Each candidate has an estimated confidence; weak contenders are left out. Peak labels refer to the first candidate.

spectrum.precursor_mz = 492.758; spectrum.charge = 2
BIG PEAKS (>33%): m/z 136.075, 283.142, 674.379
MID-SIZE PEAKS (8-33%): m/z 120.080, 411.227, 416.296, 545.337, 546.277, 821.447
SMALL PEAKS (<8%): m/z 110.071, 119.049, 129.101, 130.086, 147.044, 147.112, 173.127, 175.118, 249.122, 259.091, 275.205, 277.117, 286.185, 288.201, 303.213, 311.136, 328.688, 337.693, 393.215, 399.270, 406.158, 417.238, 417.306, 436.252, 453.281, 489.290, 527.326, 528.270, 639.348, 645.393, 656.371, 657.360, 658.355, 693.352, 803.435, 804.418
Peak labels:
ion	m/z
immonium F	120.080
y1-H2O	129.101
y1-NH3	130.086
immonium Y	136.075
y1	147.112
int FE-CO	249.122
int EE	259.091
int FE	277.117
a2	283.142
y2-NH3	286.185
y2	303.213
b2	311.136
y5-H2O²⁺	328.688
y5²⁺	337.693
y3-NH3	399.270
int FEE	406.158
y6²⁺	411.227
y3	416.296
y4-H2O	527.326
y4	545.337
y5-H2O	656.371
y5	674.379
y6-H2O	803.435
y6-NH3	804.418
y6	821.447
Match: YFEELRK
Assignment confidence: very strong
Molecular formula: C46H69N11O13
Matched intensity: 85%
Backbone bonds with an ion: 6 of 6
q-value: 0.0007
Protein's organism: Homo sapiens
Measured neutral mass: 983.501 Da
Order not shown by the fragments: none

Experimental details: Proteolytic enzyme: trypsin. Instrument: Orbitrap Exploris 480 (fragmentation by HCD).